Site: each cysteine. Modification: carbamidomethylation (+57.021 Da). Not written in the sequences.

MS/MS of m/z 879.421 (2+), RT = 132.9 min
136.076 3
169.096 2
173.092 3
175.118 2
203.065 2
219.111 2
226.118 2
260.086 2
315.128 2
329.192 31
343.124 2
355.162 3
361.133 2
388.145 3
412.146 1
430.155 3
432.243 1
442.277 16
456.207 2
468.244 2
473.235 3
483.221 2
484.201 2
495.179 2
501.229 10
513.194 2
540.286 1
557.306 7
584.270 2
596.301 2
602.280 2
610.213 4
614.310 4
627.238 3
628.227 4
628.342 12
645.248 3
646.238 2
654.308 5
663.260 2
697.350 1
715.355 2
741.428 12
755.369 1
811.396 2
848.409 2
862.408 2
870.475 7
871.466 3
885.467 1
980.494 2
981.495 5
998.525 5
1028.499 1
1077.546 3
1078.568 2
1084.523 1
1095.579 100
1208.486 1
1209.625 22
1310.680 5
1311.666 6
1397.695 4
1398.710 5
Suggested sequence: SDGTSTNPQELADIPGR
Reliability: 99%
Molecular formula: C71H116N22O30; Theoretical neutral mass: 1756.8228 Da; Intensity explained: 75%; Bond coverage: 14 of 16; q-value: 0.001; Protein match: DUF4853 domain-containing protein (APY09_01980, A0A0V8RYL4); Protein positions: 142-158
Interpreted peaks: {"y1": 175.118, "b2": 203.065, "internal-PQ": 226.118, "b3": 260.086, "y3": 329.192, "b4-H2O": 343.124, "internal-PQE": 355.162, "b4": 361.133, "b5-H2O": 430.155, "y4": 442.277, "internal-PQEL": 468.244, "y5-NH3": 540.286, "y5": 557.306, "y11-H2O²⁺": 596.301, "y6": 628.342, "b7-H2O": 645.248, "b7-NH3": 646.238, "internal-PQELAD": 654.308, "b7": 663.260, "y7": 741.428, "y8": 870.475, "y9-NH3": 981.495, "y9": 998.525, "y10-NH3": 1078.568, "y10": 1095.579, "y11": 1209.625, "y12": 1310.680, "y13": 1397.695, "y13 M+1": 1398.710}

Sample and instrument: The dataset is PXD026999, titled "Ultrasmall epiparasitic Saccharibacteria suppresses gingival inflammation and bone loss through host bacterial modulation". This sample is of Schaalia odontolytica origin. Recorded for this sample: material: cell wall; medium: brain heart infusion (BHI) broth; time: 24 h growth; extract: mutanolysin-released cell wall proteins. The peptides come from proteins digested with trypsin. Acquisition was done on Orbitrap Fusion.